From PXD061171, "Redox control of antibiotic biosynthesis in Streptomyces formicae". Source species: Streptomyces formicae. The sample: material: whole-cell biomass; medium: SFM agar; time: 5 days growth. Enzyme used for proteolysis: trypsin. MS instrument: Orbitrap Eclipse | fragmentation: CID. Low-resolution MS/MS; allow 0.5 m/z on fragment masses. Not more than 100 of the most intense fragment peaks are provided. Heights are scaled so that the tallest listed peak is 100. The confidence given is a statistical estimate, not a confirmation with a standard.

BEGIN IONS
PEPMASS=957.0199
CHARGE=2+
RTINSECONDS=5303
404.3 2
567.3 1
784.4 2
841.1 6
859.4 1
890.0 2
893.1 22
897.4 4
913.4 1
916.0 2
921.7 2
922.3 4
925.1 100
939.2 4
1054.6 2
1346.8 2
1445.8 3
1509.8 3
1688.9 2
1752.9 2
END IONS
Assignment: [TMTpro]-VYGAM[Oxidation]LVGM[Oxidation]LVGGGPR (0.60)
Ions assigned:
404.3 → b1
567.3 → b2
784.4 → y8-H2O
859.4 → y9